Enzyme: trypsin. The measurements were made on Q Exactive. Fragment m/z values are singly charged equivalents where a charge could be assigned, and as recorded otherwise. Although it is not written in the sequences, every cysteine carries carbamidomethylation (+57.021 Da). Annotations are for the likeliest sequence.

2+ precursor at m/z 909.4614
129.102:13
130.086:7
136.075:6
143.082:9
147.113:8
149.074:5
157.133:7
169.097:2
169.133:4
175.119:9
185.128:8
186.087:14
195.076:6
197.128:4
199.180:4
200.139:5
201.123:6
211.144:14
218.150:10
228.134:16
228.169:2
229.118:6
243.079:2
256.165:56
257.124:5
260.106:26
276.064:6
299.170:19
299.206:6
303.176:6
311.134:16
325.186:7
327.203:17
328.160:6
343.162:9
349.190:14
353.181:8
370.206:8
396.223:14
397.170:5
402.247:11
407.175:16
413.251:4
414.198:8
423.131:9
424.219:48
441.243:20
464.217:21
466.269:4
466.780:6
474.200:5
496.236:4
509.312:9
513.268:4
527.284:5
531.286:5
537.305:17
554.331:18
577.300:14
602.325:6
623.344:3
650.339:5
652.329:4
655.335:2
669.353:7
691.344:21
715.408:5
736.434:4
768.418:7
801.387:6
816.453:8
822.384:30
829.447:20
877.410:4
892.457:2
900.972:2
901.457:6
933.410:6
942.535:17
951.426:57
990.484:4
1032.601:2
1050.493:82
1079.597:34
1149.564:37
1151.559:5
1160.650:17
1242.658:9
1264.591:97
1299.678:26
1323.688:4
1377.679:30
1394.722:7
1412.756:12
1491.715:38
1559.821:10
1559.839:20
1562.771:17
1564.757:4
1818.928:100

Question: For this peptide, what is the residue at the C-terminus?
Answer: Lysine (K)

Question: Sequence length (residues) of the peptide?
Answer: The peptide has 17 residues.

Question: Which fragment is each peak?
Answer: y11 (1264.591) | y9 (1050.493) | y8 (951.426) | b3 (256.165) | b5-17 (424.219) | y13 (1491.715) | y10 (1149.564) | y7 (822.384) | y12 (1377.679) | y6 (691.344) | y4 (464.217) | b5 (441.243) | internal IAN (299.170) | b6 (554.331) | b6-17 (537.305) | b4 (327.203) | internal NL (228.134) | internal AN (186.087) | y5 (577.300) | y3 (349.190) | y1-18 (129.102) | y2 (218.150) | b2 (143.082) | internal NLD (343.162) | internal ANLD (414.198) | internal AI (185.128) | internal AIAN (370.206) | y1 (147.113) | y1-17 (130.086) | internal AI-28 (157.133) | b7 (669.353) | b8 (768.418) | y8-18 (933.410) | internal LD (229.118) | a4 (299.206) | y2-17 (201.123) | internal VEMN (474.200) | y2-18 (200.139) | a5 (413.251) | b7-17 (652.329) | a3 (228.169)

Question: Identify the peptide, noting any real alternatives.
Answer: AAIANLDVVEMNLDMAK - 0.99